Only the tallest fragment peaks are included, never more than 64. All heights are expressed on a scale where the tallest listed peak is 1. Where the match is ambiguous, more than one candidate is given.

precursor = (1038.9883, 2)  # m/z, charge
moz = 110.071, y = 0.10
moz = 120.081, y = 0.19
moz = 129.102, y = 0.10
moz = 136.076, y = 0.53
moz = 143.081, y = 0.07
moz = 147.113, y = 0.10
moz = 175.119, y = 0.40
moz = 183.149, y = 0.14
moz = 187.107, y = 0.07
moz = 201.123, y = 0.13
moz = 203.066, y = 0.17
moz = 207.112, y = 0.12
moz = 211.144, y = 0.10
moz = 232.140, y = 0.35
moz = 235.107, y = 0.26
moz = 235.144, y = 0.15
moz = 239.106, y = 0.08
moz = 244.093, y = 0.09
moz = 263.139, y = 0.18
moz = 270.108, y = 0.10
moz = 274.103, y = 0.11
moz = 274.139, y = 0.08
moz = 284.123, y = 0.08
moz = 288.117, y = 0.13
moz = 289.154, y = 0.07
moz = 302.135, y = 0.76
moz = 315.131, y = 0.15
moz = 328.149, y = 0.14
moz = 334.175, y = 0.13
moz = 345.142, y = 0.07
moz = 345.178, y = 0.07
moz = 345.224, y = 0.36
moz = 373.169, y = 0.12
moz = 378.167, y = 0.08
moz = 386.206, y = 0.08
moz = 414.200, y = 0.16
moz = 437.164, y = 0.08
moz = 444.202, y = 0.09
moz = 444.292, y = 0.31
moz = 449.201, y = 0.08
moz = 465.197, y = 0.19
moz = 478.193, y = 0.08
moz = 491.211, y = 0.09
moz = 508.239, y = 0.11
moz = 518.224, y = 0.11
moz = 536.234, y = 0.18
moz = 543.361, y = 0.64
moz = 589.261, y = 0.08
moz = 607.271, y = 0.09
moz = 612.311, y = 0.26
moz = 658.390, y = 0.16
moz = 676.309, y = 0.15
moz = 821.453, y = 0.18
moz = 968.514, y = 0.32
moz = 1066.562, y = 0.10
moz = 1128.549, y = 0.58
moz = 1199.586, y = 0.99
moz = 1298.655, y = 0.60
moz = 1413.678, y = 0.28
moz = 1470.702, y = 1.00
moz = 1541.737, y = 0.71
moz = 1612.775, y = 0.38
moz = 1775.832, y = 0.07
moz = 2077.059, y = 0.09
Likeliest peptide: SDVYAAGDVAC[Carbamidomethyl]FYDVVLGR (prob. 0.99)
Molecular formula: C92H137N23O30S; Mass error: -0.1 ppm; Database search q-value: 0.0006; Measured neutral mass: 2075.962 Da; Stretches of unproven order: S1-D2
Ion assignments:
- y13, 1470.70
- y10, 1199.59
- b3, 302.14
- y14, 1541.74
- y5, 543.36
- y11, 1298.66
- y9, 1128.55
- Imm-Y, 136.08
- y1, 175.12
- y15, 1612.78
- y3, 345.22
- y2, 232.14
- y8, 968.51
- y4, 444.29
- y12, 1413.68
- internal YA, 235.11
- Imm-F, 120.08
- b4, 465.20
- internal VY, 263.14
- y7, 821.45
- b5, 536.23
- b2, 203.07
- y6, 658.39
- internal VY-CO, 235.14
- internal AAGD, 315.13
- internal VYA, 334.18
- internal YA-CO, 207.11
- b5-H2O, 518.22
- a5, 508.24
- internal AGD, 244.09
- b6, 607.27
- b3-H2O, 284.12
- a3, 274.14
- internal DVYA, 449.20
- b6-H2O, 589.26
- internal DVY, 378.17
- y16, 1775.83
- internal AA, 143.08

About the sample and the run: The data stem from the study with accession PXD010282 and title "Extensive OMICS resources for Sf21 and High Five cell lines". Species listed for the study: Spodoptera frugiperda and Trichoplusia ni. Sample conditions: strain: Sf21; material: cells; extract: tryptic peptides, high pH reversed-phase prefractionated; method: MaxQuant Andromeda peak list, HCD FTMS. For digestion, trypsin was used. Fragments with a clear isotope pattern were recalculated as singly charged ions.